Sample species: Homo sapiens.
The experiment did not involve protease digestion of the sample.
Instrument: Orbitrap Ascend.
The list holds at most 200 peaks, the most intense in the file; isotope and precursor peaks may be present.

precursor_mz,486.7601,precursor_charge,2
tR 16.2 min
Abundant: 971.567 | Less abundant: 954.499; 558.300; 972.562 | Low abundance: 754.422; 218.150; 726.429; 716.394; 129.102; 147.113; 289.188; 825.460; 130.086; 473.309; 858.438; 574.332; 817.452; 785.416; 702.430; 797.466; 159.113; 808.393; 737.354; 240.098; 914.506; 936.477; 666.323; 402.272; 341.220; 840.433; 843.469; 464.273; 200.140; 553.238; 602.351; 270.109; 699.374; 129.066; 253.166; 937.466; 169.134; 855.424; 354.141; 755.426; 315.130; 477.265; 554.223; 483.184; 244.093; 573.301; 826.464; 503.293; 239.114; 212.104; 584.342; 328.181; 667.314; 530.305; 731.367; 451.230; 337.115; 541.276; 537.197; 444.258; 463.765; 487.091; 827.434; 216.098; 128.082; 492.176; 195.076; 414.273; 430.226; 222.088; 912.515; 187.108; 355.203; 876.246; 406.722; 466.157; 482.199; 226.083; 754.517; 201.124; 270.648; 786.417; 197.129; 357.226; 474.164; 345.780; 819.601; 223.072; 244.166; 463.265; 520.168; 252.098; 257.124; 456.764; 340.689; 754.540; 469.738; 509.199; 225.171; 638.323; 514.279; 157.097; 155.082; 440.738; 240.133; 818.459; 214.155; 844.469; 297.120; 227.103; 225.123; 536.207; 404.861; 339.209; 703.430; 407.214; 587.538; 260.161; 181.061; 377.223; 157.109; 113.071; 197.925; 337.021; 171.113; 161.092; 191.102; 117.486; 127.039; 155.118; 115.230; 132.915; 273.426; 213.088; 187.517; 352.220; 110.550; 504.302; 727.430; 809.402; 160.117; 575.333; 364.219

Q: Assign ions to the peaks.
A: y1-H2O (129.102); y1-NH3 (130.086); y1 (147.113); y2-H2O (200.140); y2-NH3 (201.124); y2 (218.150); b2-H2O (239.114); b2-NH3 (240.098); b2 (257.124); y3 (289.188); b3-NH3 (354.141); y4 (402.272); y5 (473.309); b4-H2O (482.199); b4-NH3 (483.184); b5-H2O (553.238); b5-NH3 (554.223); y6-H2O (584.342); y6 (602.351); b6-H2O (666.323); y7-NH3 (699.374); y7 (716.394); b7-H2O (737.354); b8-H2O (808.393); b8-H2O iso1 (809.402); y8-NH3 (827.434)

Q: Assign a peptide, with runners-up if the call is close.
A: QQNEALAAK (99%)
Probable second peptide in the scan: GPDKARSQL, charge 2, m/z 486.27; its peaks: b2 (155.082); y2 (260.161); b3 (270.109); y4 (503.293); y5 (574.332); y6 (702.430); y7 (817.452); b8 (840.433); y8 (914.506)